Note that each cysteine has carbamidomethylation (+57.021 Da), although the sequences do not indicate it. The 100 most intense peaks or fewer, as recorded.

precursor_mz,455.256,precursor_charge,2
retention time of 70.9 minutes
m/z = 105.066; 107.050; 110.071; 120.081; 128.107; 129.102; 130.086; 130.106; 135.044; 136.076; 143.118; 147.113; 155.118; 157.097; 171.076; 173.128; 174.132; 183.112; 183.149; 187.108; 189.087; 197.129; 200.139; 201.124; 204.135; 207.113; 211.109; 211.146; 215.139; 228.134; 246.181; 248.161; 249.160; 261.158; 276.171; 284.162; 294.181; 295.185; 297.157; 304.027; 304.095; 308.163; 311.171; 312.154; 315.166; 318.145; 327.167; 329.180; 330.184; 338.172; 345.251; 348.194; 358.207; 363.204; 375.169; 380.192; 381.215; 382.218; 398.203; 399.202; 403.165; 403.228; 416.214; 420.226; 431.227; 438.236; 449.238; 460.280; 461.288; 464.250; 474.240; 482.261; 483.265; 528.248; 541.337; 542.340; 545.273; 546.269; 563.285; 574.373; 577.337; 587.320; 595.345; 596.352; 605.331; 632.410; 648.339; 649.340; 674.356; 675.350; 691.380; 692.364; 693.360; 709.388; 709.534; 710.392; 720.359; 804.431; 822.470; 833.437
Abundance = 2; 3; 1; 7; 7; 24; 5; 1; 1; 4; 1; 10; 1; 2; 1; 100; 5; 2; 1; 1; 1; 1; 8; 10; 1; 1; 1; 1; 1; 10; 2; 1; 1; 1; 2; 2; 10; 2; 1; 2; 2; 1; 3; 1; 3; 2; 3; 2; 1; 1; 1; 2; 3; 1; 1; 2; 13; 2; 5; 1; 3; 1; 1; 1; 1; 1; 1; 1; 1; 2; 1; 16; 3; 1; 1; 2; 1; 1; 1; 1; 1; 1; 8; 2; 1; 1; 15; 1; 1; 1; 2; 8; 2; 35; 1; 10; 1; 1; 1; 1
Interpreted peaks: 120.081 imm. F, 129.102 y1-H2O+, 130.086 y1-NH3+, 130.106 y1-H2O+ iso1, 147.113 y1+, 171.076 TS-H2O internal, 173.128 a2+, 174.132 a2+ iso1, 183.112 b2-H2O+, 189.087 TS internal, 197.129 LT-H2O internal, 200.139 IN-CO internal, 201.124 b2+, 215.139 LT internal, 228.134 IN internal, 276.171 y2-H2O+, 294.181 y2+, 295.185 y2+ iso1, 297.157 b3-H2O+, 311.171 NLT-H2O internal, 315.166 b3+, 329.180 NLT internal, 363.204 y3-H2O+, 381.215 y3+, 382.218 y3+ iso1, 403.228 y7-NH3++, 416.214 NLTS internal, 449.238 LTSF internal, 464.250 y4-H2O+, 482.261 y4+, 483.265 y4+ iso1, 577.337 y5-H2O+, 595.345 y5+, 596.352 y5+ iso1, 691.380 y6-H2O+, 692.364 y6-NH3+, 709.388 y6+, 710.392 y6+ iso1, 822.470 y7+
Peptide matches:
1) SINLTSFK, probability 99%
Modifications: none | Formula: C41H68N10O13 | Calculated mass: 908.4967 Da | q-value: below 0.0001 | Order not fixed by the main ion series: none

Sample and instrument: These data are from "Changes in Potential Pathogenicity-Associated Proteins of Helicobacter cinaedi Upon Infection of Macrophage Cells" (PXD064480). Species sampled: Helicobacter cinaedi CCUG 18818 = ATCC BAA-847. Conditions of this sample: strain: ATCC BAA-847. Enzyme used for proteolysis: trypsin. Measurements were performed with Q Exactive HF as the instrument.